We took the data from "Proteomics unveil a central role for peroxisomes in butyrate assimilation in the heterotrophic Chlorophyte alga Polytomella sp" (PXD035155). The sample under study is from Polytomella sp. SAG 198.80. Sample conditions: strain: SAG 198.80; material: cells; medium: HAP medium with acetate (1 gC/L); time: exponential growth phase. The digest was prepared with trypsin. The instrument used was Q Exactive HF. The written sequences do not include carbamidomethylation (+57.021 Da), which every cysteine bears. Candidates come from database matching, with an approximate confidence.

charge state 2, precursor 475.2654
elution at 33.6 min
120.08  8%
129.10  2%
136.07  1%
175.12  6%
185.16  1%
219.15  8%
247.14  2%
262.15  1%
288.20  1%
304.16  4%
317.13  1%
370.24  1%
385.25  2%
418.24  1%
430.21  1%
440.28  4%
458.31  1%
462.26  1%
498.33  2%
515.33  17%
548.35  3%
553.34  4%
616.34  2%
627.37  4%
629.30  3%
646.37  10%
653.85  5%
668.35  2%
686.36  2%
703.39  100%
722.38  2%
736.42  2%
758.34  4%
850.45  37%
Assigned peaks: y1 175.12 | y4 458.31 | y5 515.33 | y6 646.37 | y7 703.39 | y8 850.45 | b2 247.14 | b3 304.16 | y3-NH3 370.24 | y7-NH3 686.36 | a2 219.15 | int GMGA 317.13 | immonium F 120.08
Sequence: VFGMGALVR
Est. probability: 99%
Formula: C43H72N12O10S
Precursor mass error: -5.5 ppm
Bond coverage: 6 of 8
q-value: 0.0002
Source protein: Uncharacterized protein (PPAR00522_LOCUS9930, A0A7S0V052)
Residues: 160-168
Order taken from the database: A6-V8